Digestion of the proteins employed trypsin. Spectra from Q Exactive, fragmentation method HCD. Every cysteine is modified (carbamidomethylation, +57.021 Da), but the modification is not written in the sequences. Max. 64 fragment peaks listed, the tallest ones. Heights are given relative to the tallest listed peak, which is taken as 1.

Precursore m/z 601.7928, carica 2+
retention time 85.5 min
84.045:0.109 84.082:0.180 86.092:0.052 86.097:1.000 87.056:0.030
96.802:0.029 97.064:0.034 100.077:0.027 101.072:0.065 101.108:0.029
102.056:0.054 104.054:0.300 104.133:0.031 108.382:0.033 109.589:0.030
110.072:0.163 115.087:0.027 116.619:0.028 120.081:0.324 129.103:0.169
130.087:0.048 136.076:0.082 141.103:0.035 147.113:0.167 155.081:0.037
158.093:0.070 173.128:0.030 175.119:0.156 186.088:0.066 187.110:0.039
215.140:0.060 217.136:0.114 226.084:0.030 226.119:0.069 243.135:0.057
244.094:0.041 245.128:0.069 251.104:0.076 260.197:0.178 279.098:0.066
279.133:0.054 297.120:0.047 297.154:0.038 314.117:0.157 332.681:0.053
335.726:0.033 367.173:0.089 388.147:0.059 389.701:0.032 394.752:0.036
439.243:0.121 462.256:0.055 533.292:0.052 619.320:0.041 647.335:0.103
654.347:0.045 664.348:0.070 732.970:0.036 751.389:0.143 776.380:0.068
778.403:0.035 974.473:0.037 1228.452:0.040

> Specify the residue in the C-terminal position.
K (lysine).

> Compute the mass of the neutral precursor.
1201.571 Da, the result of (m/z minus 1.00728) times 2.

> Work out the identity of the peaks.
{"a1": 84.045, "imm K-NH3": 84.082, "imm L/I": 86.097, "imm N": 87.056, "imm Q": 101.072, "imm K": 101.108, "imm E": 102.056, "imm M": 104.054, "y1-H2O": 129.103, "y1-NH3": 130.087, "y1": 147.113, "a2": 155.081, "int. NA-CO": 158.093, "int. NA": 186.088, "int. LE-CO": 215.140, "int. EN-H2O": 226.084, "int. LE": 243.135, "int. EN": 244.094, "y2": 260.197, "b3": 314.117, "int. NASD": 388.147, "y4": 462.256, "y5": 533.292, "y6": 647.335, "y7": 776.380}

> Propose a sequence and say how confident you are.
{"[Gln->pyro-Glu]-QAMLENASDIK": "near certain, 99%"}

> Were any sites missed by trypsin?
None present.

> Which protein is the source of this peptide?
ATP-binding cassette sub-family F member 1 (ABCF1, Q8NE71), residues 295 to 305.

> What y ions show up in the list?
y1, y2, y4, y5, y6 and y7.

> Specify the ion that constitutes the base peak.
The peak at m/z 86.097 comes from imm L/I, that is, the immonium ion of leucine or isoleucine.